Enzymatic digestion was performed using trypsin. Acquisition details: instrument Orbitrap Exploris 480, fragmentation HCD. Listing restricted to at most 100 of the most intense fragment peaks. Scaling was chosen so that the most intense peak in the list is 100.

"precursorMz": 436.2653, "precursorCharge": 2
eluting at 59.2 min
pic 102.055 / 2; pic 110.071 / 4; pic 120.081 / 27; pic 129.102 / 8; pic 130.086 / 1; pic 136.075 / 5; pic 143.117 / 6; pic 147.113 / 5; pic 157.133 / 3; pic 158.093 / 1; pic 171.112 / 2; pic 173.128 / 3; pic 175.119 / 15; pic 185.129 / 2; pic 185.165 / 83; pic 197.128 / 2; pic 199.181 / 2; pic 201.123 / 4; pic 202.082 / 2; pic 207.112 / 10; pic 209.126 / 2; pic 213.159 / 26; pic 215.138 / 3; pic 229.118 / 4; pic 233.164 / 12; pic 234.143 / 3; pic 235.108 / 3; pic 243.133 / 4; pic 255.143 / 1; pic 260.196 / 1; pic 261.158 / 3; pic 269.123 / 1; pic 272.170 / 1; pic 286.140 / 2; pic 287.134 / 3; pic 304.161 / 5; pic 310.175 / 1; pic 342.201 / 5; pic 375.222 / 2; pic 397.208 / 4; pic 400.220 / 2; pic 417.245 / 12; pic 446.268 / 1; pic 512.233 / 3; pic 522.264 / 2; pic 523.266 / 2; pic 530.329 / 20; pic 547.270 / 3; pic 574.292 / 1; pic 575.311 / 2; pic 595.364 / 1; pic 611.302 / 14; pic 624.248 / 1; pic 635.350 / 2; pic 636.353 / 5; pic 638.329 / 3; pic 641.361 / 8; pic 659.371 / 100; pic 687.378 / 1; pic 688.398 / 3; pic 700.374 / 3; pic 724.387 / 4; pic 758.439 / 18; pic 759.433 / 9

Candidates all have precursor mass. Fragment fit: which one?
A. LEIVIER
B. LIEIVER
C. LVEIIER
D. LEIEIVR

Candidate C: LVEIIER. Matches (b and y ions) = 5 for A, 3 for B, 8 for C and 3 for D.

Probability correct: 98%
Peak labels: 175.119 (y1+) | 304.161 (y2+) | 417.245 (y3+) | 530.329 (y4+) | 659.371 (y5+) | 758.439 (y6+) | 213.159 (b2+) | 342.201 (b3+) | 158.093 (y1-NH3+) | 287.134 (y2-NH3+) | 400.220 (y3-NH3+) | 641.361 (y5-H2O+) | 185.165 (a2+) | 201.123 (int VE-CO) | 215.138 (int EI-CO) | 229.118 (int VE) | 243.133 (int EI) | 102.055 (imm E)
Likely also present: FLVDYSK [z=2] - 147.113 (y1+) | 234.143 (y2+) | 261.158 (b2+) | 397.208 (y3+) | 512.233 (y4+) | 611.302 (y5+) | 724.387 (y6+)